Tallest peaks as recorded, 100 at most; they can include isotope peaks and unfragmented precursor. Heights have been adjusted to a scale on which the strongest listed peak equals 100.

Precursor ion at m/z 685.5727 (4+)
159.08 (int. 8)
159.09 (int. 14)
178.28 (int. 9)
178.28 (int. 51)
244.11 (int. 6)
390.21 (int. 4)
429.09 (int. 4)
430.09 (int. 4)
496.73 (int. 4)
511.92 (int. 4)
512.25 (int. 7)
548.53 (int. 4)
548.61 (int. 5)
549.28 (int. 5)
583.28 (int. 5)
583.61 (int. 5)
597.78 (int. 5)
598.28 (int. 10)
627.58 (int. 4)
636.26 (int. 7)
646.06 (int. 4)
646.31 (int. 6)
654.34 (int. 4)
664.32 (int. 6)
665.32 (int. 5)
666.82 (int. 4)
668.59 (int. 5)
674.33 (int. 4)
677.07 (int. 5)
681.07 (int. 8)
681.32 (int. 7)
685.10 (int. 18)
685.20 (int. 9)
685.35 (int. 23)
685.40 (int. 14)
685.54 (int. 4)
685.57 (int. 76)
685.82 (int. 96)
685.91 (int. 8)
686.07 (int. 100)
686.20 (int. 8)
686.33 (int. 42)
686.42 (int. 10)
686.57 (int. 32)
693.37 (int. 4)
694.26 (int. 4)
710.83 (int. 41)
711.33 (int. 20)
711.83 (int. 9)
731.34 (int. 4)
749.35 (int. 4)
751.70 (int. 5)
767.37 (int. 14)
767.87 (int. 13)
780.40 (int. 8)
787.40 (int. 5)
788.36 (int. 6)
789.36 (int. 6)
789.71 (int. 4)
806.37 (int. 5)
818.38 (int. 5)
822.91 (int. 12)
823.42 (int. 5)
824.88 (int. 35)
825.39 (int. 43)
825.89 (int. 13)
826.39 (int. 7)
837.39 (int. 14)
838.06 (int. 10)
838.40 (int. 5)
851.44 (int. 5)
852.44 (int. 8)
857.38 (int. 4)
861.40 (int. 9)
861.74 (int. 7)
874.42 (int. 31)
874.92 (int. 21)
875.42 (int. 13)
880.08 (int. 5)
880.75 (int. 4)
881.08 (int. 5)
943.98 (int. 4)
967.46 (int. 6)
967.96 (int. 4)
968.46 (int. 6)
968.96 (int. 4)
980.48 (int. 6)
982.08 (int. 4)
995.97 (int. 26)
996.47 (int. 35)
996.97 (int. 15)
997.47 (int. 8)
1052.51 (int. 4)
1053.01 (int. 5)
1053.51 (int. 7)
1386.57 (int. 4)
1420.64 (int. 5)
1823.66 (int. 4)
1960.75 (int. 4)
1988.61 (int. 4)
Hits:
- TGAGSDFLGWVDLPEHYDKEEFAR: confident
Mods: none
Monoisotopic mass: 2738.2613 Da
Share of listed intensity explained: 68%
Bonds covered: 13 of 23
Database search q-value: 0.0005
Taxon: Bacillus subtilis
Neutral mass: 2738.262 Da
Order taken from the database: S5-F7, P14-E15, H16-D18, K19-R24
Marked peaks:
159.08  b2+
159.09  Imm-W
390.21  y6++
511.92  y12+++
512.25  y12+++ 13C
583.28  y14+++
583.61  y14+++ 13C
597.78  y9++
636.26  b7+
646.06  y22++++
646.31  y22++++ 13C
664.32  y16+++
681.07  precursor-H2O++++
681.32  precursor-NH3++++
685.57  precursor++++
685.82  precursor++++ 13C
686.07  precursor++++ 13C2
686.33  precursor++++ 13C3
710.83  y11++
711.33  y11++ 13C
711.83  y11++ 13C2
731.34  b8-H2O+
749.35  b8+
767.37  y12++
767.87  y12++ 13C
788.36  b9-H2O+
806.37  b9+
818.38  y20+++
824.88  y13++
825.39  y13++ 13C
825.89  y13++ 13C2
826.39  y13++ 13C3
837.39  y21+++
874.42  y14++
874.92  y14++ 13C
875.42  y14++ 13C2
880.08  y23+++
967.46  y15++
967.96  y15++ 13C
968.46  y15++ 13C2
968.96  y15++ 13C3
995.97  y16++
996.47  y16++ 13C
996.97  y16++ 13C2
997.47  y16++ 13C3
1052.51  y17++
1053.01  y17++ 13C
1053.51  y17++ 13C2
1420.64  y11+

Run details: Sample species: Bacillus subtilis subsp. subtilis str. 168. Conditions of this sample: strain: 168; material: cells, soluble proteome; treatment: in-cell crosslinking with DSSO; extract: crosslinked peptides enriched by cation exchange and size exclusion chromatography. Proteolysis: trypsin. Recorded on Orbitrap Fusion Lumos.